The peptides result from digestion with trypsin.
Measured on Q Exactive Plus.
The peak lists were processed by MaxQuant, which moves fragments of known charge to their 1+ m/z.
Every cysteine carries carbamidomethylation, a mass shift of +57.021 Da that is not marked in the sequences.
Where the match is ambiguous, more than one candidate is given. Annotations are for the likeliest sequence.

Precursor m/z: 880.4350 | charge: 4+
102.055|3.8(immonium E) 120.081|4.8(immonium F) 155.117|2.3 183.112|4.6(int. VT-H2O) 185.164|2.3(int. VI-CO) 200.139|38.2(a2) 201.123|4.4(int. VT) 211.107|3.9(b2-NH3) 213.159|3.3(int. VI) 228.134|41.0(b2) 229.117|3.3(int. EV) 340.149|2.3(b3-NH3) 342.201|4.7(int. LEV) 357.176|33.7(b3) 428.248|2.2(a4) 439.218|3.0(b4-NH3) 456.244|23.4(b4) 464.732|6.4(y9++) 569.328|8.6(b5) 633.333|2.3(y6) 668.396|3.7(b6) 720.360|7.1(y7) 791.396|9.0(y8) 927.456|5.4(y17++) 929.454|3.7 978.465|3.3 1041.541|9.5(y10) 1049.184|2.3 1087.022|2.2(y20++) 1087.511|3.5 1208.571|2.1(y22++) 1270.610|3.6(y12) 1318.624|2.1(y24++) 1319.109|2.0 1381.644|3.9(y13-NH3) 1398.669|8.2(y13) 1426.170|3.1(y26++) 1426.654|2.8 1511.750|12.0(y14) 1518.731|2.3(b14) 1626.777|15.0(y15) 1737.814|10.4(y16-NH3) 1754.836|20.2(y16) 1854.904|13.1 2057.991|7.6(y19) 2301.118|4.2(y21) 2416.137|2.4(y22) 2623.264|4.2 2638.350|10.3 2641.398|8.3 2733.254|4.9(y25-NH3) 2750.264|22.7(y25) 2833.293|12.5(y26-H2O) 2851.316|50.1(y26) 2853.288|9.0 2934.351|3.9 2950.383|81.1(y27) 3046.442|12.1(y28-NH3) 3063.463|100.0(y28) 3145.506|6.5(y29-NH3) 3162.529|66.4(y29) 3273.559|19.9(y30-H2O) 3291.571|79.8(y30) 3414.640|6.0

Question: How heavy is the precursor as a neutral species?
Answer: 3517.711 Da, from (m/z − 1.00728) × 4.

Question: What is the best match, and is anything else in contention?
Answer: NLEVIVTNGYDKDGFVQDIQNDIHASSSLNGR [99%]

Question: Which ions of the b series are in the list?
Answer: b2, b3, b4, b5, b6 and b14.

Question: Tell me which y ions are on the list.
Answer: y6, y7, y8, y9, y10, y12, y13, y14, y15, y16, y17, y19, y20, y21, y22, y24, y25, y26, y27, y28, y29 and y30.

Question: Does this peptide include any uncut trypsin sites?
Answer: No cut occurred after K12, so the count is 1.